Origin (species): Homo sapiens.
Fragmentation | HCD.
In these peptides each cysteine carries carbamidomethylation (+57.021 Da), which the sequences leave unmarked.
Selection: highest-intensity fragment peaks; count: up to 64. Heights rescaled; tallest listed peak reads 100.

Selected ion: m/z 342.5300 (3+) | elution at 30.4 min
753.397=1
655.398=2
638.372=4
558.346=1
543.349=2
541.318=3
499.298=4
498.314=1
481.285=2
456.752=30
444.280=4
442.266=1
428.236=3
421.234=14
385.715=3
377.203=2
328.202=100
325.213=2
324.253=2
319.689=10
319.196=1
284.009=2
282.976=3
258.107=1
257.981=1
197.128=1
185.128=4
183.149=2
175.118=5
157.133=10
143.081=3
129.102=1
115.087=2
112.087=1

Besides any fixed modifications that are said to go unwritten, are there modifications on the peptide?
No.

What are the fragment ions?
175.118: y1 +R, 558.346: y4 +LNR, 655.398: y5 +P, 328.202: y5++, 385.715: y6++ +D, 421.234: y7++ +A, 456.752: y8++ +A, 185.128: b2 +LA, 428.236: y3-NH3, 541.318: y4-NH3, 638.372: y5-NH3, 319.689: y5-NH3++, 753.397: y6-NH3, 377.203: y6-NH3++, 157.133: a2, 115.087: internal-AA-CO, 143.081: internal-AA, 258.107: internal-AAD, 481.285: internal-PLNR, 112.087: Imm-R-NH3

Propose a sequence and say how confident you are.
LAADPLNRR
Confidence in the match: 90%

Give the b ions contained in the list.
b2.

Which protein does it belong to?
Armadillo repeat-containing protein 1 (ARMC1, Q9NVT9), residues 24 to 32.

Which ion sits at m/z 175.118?
Peak at m/z 175.118, assigned y1: the last residue (R), charge 1+.